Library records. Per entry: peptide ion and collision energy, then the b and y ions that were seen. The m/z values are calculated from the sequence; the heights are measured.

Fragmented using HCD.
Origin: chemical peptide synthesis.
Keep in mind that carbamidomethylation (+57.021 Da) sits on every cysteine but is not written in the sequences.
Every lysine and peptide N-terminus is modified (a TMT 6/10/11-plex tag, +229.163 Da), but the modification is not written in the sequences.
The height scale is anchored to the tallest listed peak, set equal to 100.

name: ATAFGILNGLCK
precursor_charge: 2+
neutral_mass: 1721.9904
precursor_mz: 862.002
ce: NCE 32
mz: [376.276, 790.466, 820.455, 933.539, 301.207, 402.255, 473.292, 536.306, 620.361, 677.382, 706.412, 903.550, 1103.644, 1250.713, 1017.593, 1321.750, 1422.798]
rel: [100.0, 100.0, 100.0, 100.0, 66.7, 66.7, 66.7, 66.7, 66.7, 66.7, 66.7, 66.7, 66.7, 66.7, 33.3, 33.3, 33.3]
assignment: ["y1", "b6", "y5", "y6", "b1", "b2", "b3", "y2", "b4", "b5", "y4", "b7", "y8", "y9", "b8", "y10", "y11"]

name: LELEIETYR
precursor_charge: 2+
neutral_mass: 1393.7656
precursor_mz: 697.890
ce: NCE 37
mz: [714.424, 175.119, 343.254, 472.297, 956.550, 681.357, 827.508, 1052.526, 439.230, 585.381, 923.483, 1057.598, 338.182, 810.399, 568.273]
rel: [100.0, 78.0, 48.0, 44.0, 44.0, 38.0, 38.0, 35.0, 34.0, 26.0, 25.0, 15.0, 12.0, 10.0, 7.0]
assignment: ["b4", "y1", "b1", "b2", "b6", "y5", "b5", "y8", "y3", "b3", "y7", "b7", "y2", "y6", "y4"]

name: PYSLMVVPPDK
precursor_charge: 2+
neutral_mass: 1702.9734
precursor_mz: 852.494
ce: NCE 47
mz: [577.318, 690.402, 376.276, 821.443, 490.286, 685.408, 588.355, 491.303, 920.511, 327.223, 1019.580]
rel: [100.0, 81.0, 79.0, 48.0, 42.0, 36.0, 34.0, 14.0, 11.0, 4.0, 2.0]
assignment: ["b3", "b4", "y1", "b5", "b2", "y4", "y3", "y2", "b6", "b1", "b7"]

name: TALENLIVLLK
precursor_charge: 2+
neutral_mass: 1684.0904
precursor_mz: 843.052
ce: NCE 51
mz: [402.255, 758.425, 331.218, 644.382, 515.339, 376.276, 871.509, 489.360, 602.444, 701.512, 984.593]
rel: [100.0, 93.0, 86.0, 72.0, 56.0, 37.0, 29.0, 18.0, 6.0, 5.0, 5.0]
assignment: ["b2", "b5", "b1", "b4", "b3", "y1", "b6", "y2", "y3", "y4", "b7"]

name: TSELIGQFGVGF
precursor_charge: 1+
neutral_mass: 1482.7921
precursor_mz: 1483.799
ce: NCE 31
mz: [660.377, 773.461, 958.541, 547.292, 1162.631, 830.482, 1105.609, 1261.699, 1318.720, 331.218, 418.250, 526.266]
rel: [100.0, 91.0, 76.0, 57.0, 52.0, 38.0, 38.0, 33.0, 14.0, 9.0, 8.0, 4.0]
assignment: ["b4", "b5", "b7", "b3", "b9", "b6", "b8", "b10", "b11", "b1", "b2", "y5"]

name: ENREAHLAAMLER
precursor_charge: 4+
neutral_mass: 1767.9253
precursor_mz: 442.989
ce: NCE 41
mz: [483.751, 175.119, 415.222, 619.323, 379.703, 690.360, 417.246, 548.286, 829.437, 315.182, 359.213, 540.293, 575.812, 304.162, 470.755, 322.837, 473.256, 758.399, 966.495, 314.173, 402.226, 611.331, 629.357, 803.444, 532.279]
rel: [100.0, 46.0, 37.0, 35.0, 34.0, 24.0, 23.0, 23.0, 15.0, 14.0, 12.0, 12.0, 11.0, 10.0, 9.0, 5.0, 4.0, 3.0, 3.0, 2.0, 2.0, 2.0, 2.0, 2.0, 1.0]
assignment: ["b6++", "y1", "b5++", "y5", "b4++", "y6", "y3", "y4", "b5", "b3++", "b1", "b7++", "b8++", "y2", "y8++", "b6+++", "b2", "b4", "b6", "y8+++", "y7++", "b9++", "b3", "y7", "b12+++"]